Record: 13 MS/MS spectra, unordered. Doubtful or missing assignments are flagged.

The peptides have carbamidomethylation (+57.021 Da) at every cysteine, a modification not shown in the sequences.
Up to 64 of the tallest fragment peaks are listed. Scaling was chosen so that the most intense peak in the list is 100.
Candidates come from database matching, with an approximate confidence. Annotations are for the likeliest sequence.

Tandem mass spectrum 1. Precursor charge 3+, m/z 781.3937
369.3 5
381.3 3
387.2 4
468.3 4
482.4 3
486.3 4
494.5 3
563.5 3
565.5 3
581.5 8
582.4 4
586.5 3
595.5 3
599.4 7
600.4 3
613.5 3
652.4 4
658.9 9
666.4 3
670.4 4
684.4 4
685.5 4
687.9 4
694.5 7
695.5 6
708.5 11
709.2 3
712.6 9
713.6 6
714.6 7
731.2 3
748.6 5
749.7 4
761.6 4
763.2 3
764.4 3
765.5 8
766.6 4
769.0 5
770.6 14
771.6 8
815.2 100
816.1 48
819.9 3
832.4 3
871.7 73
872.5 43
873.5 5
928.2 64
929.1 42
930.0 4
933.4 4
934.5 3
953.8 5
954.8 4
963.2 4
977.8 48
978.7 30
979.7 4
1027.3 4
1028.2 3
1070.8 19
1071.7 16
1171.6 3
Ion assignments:
832.4,y6
933.4,y7 +T
1171.6,y9 +TH
815.2,y14++
871.7,y15++ +I
928.2,y16++ +L
977.8,y17++ +V
1070.8,y19++ +SV
387.2,b4
486.3,b5 +V
599.4,b6 +L
712.6,b7 +I
770.6,y13-H2O++
369.3,b4-H2O
468.3,b5-H2O
694.5,b7-H2O
765.5,b8-H2O
581.5,b6-H2O or y15+++
708.5,y19-H2O+++ or y19-NH3+++
600.4,b6 isotope
766.6,b8-H2O isotope
934.5,y7 isotope
Matches:
1. VTSVVLIAPSSDTHTFNMHQR as its M+2 isotope | 90%
2. VTSVVLIAPSSDTHTFN(+0.98)MHQR as its M+1 isotope | 5%
PTMs: none
Matched intensity: 55%
Backbone bonds with an ion: 8 of 20
Stretches of unproven order: V1-T2, S3-V4, A8-D12, T13-H14, F16-R21

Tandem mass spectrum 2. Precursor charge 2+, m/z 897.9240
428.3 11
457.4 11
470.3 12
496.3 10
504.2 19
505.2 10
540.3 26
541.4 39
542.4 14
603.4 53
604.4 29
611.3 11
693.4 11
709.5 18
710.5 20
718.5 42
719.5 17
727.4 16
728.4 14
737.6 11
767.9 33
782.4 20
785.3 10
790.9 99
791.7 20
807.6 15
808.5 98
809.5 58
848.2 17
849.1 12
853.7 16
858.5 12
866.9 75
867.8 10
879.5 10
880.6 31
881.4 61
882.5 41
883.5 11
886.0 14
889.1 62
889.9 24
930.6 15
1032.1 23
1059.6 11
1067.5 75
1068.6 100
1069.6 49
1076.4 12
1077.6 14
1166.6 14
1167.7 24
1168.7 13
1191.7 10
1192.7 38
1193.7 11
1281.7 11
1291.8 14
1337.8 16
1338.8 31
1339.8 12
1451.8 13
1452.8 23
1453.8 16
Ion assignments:
504.2,y4
603.4,y5 +V
718.5,y6 +D
881.4,y7 +Y
1067.5,y8 +W
1166.6,y9 +V
1281.7,y10 +N(+0.98)
1338.8,y11 +G
1452.8,y12 +N
790.9,y13++ +K
457.4,b4
1077.6,b9
1192.7,b10 +D
1291.8,b11 +V
496.3,b5-H2O
611.3,b6-H2O
710.5,b7-H2O
1059.6,b9-H2O
889.1,precursor-H2O++
719.5,y6 isotope
882.5,y7 isotope
1193.7,b10 isotope
1339.8,y11 isotope
1453.8,y12 isotope
Matches:
1. VDKNGN(+0.98)VWYDVNNTR | 60%
2. VDKN(+0.98)GNVWYDVNNTR | 15%
3. VDKNGNVWYDVNNTR as its M+1 isotope | 10%

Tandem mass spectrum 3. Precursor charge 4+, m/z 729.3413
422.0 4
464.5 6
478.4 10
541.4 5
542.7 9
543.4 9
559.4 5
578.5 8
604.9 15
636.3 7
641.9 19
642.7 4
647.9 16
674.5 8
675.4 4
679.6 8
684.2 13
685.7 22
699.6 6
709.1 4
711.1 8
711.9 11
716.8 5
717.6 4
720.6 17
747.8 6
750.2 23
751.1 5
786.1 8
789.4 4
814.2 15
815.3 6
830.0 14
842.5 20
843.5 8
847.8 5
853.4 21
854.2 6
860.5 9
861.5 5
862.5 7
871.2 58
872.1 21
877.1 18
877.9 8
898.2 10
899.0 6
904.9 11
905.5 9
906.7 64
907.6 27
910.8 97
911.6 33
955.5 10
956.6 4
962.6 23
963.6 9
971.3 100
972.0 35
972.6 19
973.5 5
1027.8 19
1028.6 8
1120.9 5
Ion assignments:
750.2,y12++
814.2,y13++ +Q
871.2,y14++ +N
906.7,y15++ +A
604.9,y15+++
971.3,y16++ +E
647.9,y16+++
1027.8,y17++ +L
910.8,y23+++
559.4,b6
674.5,b7 +D
860.5,b8 +W
541.4,b6-H2O
955.5,b9-H2O
675.4,b7 isotope
861.5,b8 isotope
956.6,b9-H2O isotope
Matches:
1. ALTAAMDWLEANQMAEVEEFEHHLK as its M+1 isotope | 80%
2. ALTAAMDWLEAN(+0.98)QMAEVEEFEHHLK | 10%

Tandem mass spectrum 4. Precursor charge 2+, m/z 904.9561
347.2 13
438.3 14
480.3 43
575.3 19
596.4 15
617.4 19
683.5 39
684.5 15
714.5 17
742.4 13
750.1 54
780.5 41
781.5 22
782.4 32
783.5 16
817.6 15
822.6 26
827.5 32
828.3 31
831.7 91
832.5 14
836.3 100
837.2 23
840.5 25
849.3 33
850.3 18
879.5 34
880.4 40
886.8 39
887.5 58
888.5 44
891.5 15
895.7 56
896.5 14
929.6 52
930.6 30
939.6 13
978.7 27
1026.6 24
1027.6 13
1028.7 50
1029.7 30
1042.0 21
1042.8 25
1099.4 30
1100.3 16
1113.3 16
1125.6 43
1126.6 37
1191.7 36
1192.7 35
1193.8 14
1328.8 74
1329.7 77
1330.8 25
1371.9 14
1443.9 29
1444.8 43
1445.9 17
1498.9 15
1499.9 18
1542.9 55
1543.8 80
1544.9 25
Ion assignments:
438.3,y4
596.4,y6 +SA
683.5,y7 +S
782.4,y8 +V
929.6,y9 +F
1028.7,y10 +V
1191.7,y11 +Y
1328.8,y12 +H
1443.9,y13 +D
1542.9,y14 +V
836.3,y15++ +K
480.3,b4
617.4,b5 +H
780.5,b6 +Y
879.5,b7 +V
1026.6,b8 +F
1125.6,b9 +V
714.5,b13++
1498.9,b14 +A
750.1,b14++
831.7,b15++ +Y
347.2,b3-H2O
895.7,precursor-H2O++
684.5,y7 isotope
781.5,b6 isotope
783.5,y8 isotope
930.6,y9 isotope
1027.6,b8 isotope
1029.7,y10 isotope
1126.6,b9 isotope
1329.7,y12 isotope
Matches:
1. HKVDHYVFVSSAGAYK as its M+1 isotope | 99%
PTMs: none
Matched intensity: 57%
Backbone bonds with an ion: 14 of 15
Stretches of unproven order: S11-A12

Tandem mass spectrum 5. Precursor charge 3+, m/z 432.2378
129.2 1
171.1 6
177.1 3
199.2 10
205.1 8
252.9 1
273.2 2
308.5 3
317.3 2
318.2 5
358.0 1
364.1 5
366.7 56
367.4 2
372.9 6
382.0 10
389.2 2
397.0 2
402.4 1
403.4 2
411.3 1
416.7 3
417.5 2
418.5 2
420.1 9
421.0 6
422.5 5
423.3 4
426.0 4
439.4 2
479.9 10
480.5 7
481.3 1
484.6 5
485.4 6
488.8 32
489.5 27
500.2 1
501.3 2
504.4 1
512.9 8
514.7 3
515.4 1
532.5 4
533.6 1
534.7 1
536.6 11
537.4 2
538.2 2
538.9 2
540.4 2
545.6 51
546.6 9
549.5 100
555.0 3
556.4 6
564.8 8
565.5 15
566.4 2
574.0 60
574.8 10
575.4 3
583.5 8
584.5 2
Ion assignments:
382.0,y6++
439.4,y7++ +D
488.8,y8++ +V
545.6,y9++ +I
574.0,y10++ +G
205.1,b2 +FG
318.2,b3 +I
479.9,y8-H2O++
536.6,y9-H2O++
177.1,a2
Matches:
1. FGIVDEETKKK as its M+1 isotope | 99%
PTMs: none
Matched intensity: 34%
Backbone bonds with an ion: 5 of 10
Stretches of unproven order: E6-K11

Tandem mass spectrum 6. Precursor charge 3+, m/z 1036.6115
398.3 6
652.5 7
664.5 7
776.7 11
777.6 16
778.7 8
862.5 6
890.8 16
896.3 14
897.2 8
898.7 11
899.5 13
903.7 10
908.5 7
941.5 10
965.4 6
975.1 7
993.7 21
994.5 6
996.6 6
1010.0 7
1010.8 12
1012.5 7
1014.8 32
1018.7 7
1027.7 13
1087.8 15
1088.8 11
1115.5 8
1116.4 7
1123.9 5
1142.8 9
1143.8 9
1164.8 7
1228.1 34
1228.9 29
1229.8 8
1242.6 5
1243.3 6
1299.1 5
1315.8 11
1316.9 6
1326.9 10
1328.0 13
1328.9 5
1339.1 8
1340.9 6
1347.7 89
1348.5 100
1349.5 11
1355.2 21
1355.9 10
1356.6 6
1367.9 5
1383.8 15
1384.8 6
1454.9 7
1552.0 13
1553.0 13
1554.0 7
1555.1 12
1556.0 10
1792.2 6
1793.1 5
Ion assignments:
398.3,y4
862.5,y9
1087.8,y11 +PK
1326.9,y14 +PAA
1792.2,y19
1228.1,y26++
1347.7,y29++ +PAA
965.4,y31+++ +AK
652.5,b8
1315.8,b15
1555.1,b18 +PAA
975.1,b22++
1010.8,b23++ +A
1355.2,b30++
1027.7,b12-H2O
1088.8,y11 isotope
1316.9,b15 isotope
1556.0,b18 isotope
1793.1,y19 isotope
Matches:
1. AAAAKPAAPKPAAAKPAAPQ(+0.98)PAAPKPAAPKPGPK as its M+1 isotope | 70%
2. AAAAKPAAPKPAAAKPAAPQPAAPKPAAPKPGPK as its M+2 isotope | 20%

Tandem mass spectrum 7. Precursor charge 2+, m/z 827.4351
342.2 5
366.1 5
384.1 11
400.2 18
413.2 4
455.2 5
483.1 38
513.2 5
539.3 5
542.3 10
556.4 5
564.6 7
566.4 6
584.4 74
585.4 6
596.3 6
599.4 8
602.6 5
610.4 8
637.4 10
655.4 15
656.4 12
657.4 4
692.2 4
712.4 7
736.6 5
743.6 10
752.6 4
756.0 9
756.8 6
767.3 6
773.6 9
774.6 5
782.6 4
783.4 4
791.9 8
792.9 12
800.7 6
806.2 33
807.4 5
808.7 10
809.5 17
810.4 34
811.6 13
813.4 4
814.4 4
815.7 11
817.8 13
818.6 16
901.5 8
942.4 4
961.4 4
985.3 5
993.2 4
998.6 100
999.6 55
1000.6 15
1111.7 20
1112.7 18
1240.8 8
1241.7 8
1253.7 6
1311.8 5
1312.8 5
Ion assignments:
400.2,y4
599.4,y6 +AK
656.4,y7 +G
743.6,y8 +S
901.5,y10 +GT
998.6,y11 +P
1111.7,y12 +L
556.4,y12++
1240.8,y13 +E
1311.8,y14 +A
756.0,y17++ +GAA
342.2,b5
413.2,b6 +A
542.3,b7 +E
655.4,b8 +L
809.5,b10 +PG
1253.7,b15
637.4,b8-H2O
817.8,precursor-H2O++
657.4,y7 isotope
999.6,y11 isotope
1241.7,y13 isotope
1312.8,y14 isotope
Matches:
1. AAGAAAELPGTSGAKPAGR as its M+1 isotope | 99%
PTMs: none
Matched intensity: 44%
Backbone bonds with an ion: 11 of 18
Stretches of unproven order: G3-A5, A14-K15, P16-R19

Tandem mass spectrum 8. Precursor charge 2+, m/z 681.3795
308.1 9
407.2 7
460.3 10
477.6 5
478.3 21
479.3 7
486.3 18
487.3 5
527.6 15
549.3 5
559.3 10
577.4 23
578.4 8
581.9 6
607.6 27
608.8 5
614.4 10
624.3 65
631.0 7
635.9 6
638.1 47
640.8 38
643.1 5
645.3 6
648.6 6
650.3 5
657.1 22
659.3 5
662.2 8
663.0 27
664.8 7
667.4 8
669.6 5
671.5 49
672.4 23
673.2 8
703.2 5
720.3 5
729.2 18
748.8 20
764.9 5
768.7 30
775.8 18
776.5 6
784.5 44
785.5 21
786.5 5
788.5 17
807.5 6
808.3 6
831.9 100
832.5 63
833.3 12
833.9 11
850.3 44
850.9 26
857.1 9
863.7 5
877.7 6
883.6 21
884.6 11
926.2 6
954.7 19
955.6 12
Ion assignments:
486.3,y5
614.4,y6 +K
671.5,y7 +G
784.5,y8 +I
883.6,y9 +V
527.6,y11++ +VA
308.1,b3 +SGY
407.2,b4 +V
478.3,b5 +A
577.4,b6 +V
460.3,b5-H2O
559.3,b6-H2O
549.3,a6
954.7,y10 or b10-H2O
479.3,b5 isotope
487.3,y5 isotope
578.4,b6 isotope
785.5,y8 isotope
884.6,y9 isotope
Matches:
1. SGYVAVIGKPNAGK as its M+1 isotope | 99%
PTMs: none
Matched intensity: 29%
Backbone bonds with an ion: 7 of 13
Stretches of unproven order: S1-Y3, P10-K14

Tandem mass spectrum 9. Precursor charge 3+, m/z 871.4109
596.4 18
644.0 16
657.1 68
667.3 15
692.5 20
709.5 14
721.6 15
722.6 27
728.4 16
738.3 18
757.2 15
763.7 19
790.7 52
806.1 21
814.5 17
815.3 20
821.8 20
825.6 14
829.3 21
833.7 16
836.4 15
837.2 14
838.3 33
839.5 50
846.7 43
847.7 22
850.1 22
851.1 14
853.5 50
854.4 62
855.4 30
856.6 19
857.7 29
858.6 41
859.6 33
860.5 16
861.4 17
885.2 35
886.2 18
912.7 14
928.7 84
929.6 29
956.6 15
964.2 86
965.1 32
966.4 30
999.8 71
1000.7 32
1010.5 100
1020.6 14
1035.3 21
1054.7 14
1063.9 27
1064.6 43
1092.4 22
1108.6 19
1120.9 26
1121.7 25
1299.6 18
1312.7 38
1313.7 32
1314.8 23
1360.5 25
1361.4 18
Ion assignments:
1312.7,y13
657.1,y13++
692.5,y14++ +A
763.7,y16++ +AA
928.7,y20++
964.2,y21++ +A
999.8,y22++ +A
1035.3,y23++ +A
1063.9,y24++ +G
709.5,y24+++
1092.4,y25++ +G
1120.9,y26++ +G
833.7,y30+++
1299.6,b18
596.4,b9-H2O
667.3,b10-H2O
738.3,b11-H2O
885.2,y19++ or y9
1313.7,y13 isotope
Matches:
1. LGGGSGGGAAASGADAAAPAVCTAHVSSGAR as its M+1 isotope | 90%
PTMs: only the fixed ones
Matched intensity: 35%
Backbone bonds with an ion: 11 of 30
Stretches of unproven order: G2-S5, S12-D15, P19-R31

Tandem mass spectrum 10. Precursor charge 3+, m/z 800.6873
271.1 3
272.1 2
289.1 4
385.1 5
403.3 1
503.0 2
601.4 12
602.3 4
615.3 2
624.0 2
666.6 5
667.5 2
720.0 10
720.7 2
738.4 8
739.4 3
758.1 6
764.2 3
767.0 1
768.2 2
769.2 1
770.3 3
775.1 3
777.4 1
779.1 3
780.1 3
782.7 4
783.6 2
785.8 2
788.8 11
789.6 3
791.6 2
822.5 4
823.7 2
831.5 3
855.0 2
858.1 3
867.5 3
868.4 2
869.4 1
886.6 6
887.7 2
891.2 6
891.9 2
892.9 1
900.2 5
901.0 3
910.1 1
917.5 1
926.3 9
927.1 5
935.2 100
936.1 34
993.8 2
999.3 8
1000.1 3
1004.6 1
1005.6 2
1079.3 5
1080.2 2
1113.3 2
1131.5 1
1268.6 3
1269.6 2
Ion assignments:
289.1,y2 +NR
601.4,y5 +PNT
738.4,y6 +H
867.5,y7 +E
858.1,y15++
935.2,y17++ +PG
999.3,y18++ +K
1079.3,y19++ +C
720.0,y19+++
831.5,b15++
900.2,b16++ +H
271.1,y2-H2O
385.1,b3-H2O
926.3,y17-H2O++ or y17-NH3++
602.3,y5 isotope
739.4,y6 isotope
Matches:
1. EICKPGGGSTFTCHEHPNTNR as its M+1 isotope | 98%
PTMs: only the fixed ones
Matched intensity: 53%
Backbone bonds with an ion: 8 of 20
Stretches of unproven order: E1-I2, P5-G6, G7-H14, P17-T19, N20-R21

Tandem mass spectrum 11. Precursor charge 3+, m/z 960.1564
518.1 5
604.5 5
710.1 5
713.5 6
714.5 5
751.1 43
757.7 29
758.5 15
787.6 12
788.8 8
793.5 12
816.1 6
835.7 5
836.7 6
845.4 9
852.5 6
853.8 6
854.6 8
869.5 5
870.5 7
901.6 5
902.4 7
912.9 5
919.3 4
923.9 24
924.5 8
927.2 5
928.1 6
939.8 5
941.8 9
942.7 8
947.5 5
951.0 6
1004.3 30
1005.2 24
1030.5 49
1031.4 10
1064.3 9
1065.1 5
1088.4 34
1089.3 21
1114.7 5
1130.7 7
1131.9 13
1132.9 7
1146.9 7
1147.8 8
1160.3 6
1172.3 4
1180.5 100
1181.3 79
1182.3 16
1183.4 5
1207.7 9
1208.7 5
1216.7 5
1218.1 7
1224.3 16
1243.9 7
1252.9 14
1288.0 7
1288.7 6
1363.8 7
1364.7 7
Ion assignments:
757.7,y14++
793.5,y15++ +A
1004.3,y19++
1088.4,y21++ +PA
1131.9,y22++ +S
1180.5,y23++ +P
787.6,y23+++
1224.3,y24++ +S
1252.9,y25++ +G
518.1,b6
870.5,b10
1064.3,b12 +PP
1363.8,b15 +VEA
1065.1,b12 isotope
1364.7,b15 isotope
Matches:
1. SSQAGSPSPAPPVEAPPPEQ(+0.98)VQAAAPPRR as its M+1 isotope | 25%
2. SSQAGSPSPAPPVEAPPPEQVQ(+0.98)AAAPPRR as its M+1 isotope | 25%
3. SSQAGSPSPAPPVEAPPPEQVQAAAPPRR as its M+2 isotope | 10%

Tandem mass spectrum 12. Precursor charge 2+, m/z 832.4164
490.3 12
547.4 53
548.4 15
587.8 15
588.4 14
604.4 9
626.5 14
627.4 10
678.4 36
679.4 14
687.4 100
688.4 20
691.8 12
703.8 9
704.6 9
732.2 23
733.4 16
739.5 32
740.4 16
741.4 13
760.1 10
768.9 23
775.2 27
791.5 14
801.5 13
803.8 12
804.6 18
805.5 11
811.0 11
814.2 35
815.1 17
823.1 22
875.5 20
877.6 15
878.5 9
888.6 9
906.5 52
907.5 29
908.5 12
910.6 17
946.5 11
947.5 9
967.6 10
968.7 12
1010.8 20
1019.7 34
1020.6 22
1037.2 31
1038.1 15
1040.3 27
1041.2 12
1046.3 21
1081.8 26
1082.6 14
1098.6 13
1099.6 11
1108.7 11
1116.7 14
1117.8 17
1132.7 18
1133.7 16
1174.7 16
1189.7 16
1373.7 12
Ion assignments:
490.3,y6
547.4,y7 +G
678.4,y8 +M
791.5,y9 +L
906.5,y10 +D
1019.7,y11 +I
1132.7,y12 +L
732.2,y15++ +SNE
1116.7,b10
626.5,b6-H2O
739.5,b7-H2O
967.6,b9-H2O
1098.6,b10-H2O
823.1,precursor-H2O++
548.4,y7 isotope
679.4,y8 isotope
907.5,y10 isotope
1020.6,y11 isotope
1133.7,y12 isotope
Matches:
1. TVSNELIDLMGGGTGAK as its M+1 isotope | 99%
PTMs: none
Matched intensity: 36%
Backbone bonds with an ion: 8 of 16
Stretches of unproven order: T1-V2, S3-E5, G12-K17

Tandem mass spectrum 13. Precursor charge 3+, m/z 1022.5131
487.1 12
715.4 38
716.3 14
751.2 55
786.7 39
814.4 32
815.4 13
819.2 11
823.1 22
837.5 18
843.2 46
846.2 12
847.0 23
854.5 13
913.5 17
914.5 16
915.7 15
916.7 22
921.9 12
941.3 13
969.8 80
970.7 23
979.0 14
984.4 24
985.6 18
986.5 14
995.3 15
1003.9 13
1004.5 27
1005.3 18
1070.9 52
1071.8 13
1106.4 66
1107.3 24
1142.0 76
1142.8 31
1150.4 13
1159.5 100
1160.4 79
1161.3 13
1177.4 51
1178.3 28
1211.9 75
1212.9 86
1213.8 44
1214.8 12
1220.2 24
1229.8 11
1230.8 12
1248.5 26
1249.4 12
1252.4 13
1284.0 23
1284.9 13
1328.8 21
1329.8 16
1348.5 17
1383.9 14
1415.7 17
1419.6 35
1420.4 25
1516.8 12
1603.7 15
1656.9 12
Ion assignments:
751.2,y13++
786.7,y14++ +A
843.2,y15++ +L
941.3,y17++ +PV
969.8,y18++ +G
1070.9,y20++ +SD
1106.4,y21++ +A
1142.0,y22++ +A
1177.4,y23++ +A
1212.9,y24++ +A
1248.5,y25++ +A
1284.0,y26++ +A
1348.5,y27++ +E
1383.9,y28++ +A
1419.6,y29++ +A
854.5,b10
837.5,b10-NH3
Matches:
1. QVAAEAAAAAASDGPVLAPYSPVETPAMRPR as its M+1 isotope | 90%
2. Q(+0.98)VAAEAAAAAASDGPVLAPYSPVETPAMRPR | 5%
PTMs: none
Matched intensity: 40%
Backbone bonds with an ion: 15 of 30
Stretches of unproven order: Q1-V2, S12-D13, P15-V16, P19-R31

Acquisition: The sample was obtained from Chlamydomonas reinhardtii. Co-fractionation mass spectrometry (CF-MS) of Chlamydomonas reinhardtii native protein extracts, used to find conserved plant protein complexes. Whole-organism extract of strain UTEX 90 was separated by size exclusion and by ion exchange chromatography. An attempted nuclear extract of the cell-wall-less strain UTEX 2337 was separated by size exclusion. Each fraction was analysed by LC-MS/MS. Sample conditions: run type: fraction series; strain: UTEX 2337 (cell wall-less); material: whole cells; extract: nuclear extract (CelLytic PN kit); method: size exclusion fractionation (BioSep-SEC-s4000), Orbitrap Fusion; fraction: 34. Protease used: trypsin. Fragment tolerance: 0.5 m/z.